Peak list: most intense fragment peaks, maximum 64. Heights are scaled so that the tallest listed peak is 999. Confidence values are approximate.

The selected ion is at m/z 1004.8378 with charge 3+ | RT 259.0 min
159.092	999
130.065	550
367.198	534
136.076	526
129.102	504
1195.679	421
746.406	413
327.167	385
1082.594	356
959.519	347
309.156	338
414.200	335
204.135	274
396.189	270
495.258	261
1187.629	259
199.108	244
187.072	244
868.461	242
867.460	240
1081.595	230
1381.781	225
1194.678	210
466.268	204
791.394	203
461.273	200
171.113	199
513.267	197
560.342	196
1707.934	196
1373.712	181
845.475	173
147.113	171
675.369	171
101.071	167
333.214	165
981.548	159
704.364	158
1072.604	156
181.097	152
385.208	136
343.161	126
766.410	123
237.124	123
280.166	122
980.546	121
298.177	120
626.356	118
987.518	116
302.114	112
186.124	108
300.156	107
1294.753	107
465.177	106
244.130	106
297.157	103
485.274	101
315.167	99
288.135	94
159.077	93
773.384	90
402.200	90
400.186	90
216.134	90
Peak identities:
y1 +K	147.113
y3 +SV	333.214
y4 +Q	461.273
y5 +V	560.342
y6 +D	675.369
y7 +A	746.406
y8 +V	845.475
y9 +N	959.519
y10 +I	1072.604
y11 +D	1187.629
y12 +W	1373.712
b6	704.364
b7 +S	791.394
b9 +PV	987.518
y1-18	129.102
b7-18	773.384
int PTV-18	280.166
int VQS-18	297.157
int PTV	298.177
int VQS	315.167
int DIN	343.161
int PTVS	385.208
int NVAD	400.186
int ADVQ	414.200
int YWD	465.177
imm. Q	101.071
imm. Y	136.076
imm. W	159.092
Possible peptides:
* YDKPTVSPVTTWTYWDINVADVQSVK | firm
Chemical formula: C139H206N32O43
Calculated monoisotopic mass: 3011.4917 Da
Precursor mass error: -0.0 ppm
Share of listed intensity explained: 46%
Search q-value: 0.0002
Precursor neutral mass: 3011.492 Da
Residues whose order the peaks leave open: Y1-V6, P8-V9, T10-Y14, S24-V25
Probable co-eluting peptide: DAIPTQSVLTITSNVVYGK (2+, m/z 1003.54): b2 187.072, y2 204.135, b3 300.156, y3 367.198, y4 466.268, y7 766.410, y8 867.460, y9 980.546, y10 1081.595, y11 1194.678

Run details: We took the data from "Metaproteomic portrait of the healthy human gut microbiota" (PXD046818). Fecal samples from existing datasets; LC-MS/MS data-dependent label-free acquisition on Orbitrap instruments, no subcellular or offline peptide fractionation; preparation per original studies. Experimental condition: organism: human gut metagenome; material: feces; clinical group: healthy. enzyme=trypsin. Acquisition details: instrument orbitrap, fragmentation HCD.